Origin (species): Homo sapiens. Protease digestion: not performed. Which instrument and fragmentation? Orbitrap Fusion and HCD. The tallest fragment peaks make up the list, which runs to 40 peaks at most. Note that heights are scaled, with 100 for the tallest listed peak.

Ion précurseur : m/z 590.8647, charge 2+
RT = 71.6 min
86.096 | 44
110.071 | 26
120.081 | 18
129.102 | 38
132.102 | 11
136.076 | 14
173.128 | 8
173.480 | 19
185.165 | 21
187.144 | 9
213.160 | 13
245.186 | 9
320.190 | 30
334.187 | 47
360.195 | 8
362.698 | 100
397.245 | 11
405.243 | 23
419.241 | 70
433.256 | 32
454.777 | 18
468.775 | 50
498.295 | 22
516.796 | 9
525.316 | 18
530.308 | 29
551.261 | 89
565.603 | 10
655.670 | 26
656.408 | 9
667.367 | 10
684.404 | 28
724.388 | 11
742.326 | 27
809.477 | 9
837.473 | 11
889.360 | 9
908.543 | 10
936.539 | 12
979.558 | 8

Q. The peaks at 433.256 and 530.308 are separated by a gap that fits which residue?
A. The distance between the peaks is 97.052, which fits the residue mass of proline (P), 97.053.

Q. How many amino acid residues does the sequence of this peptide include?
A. The peptide is 10 residues long.

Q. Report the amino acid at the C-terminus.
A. The residue is leucine or isoleucine (L/I).

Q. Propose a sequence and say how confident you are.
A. {"RIYPHGLVLL": "very strong, 99%"}

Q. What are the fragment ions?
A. 86.096 immonium L/I, 110.071 immonium H, 132.102 y1, 136.076 immonium Y, 185.165 int LV-CO, 213.160 int LV, 245.186 y2, 334.187 b5(2+), 362.698 b6(2+), 419.241 b7(2+), 433.256 b3, 468.775 b8(2+), 525.316 b9(2+), 530.308 b4, 667.367 b5, 724.388 b6, 809.477 a7, 837.473 b7, 908.543 a8, 936.539 b8

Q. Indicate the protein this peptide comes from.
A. Spermine synthase (SMS, P52788), residues 62 to 71.

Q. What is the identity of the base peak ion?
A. m/z 362.698 is labelled b6(2+), which refers to the first 6 residues (RIYPHG), charge 2+.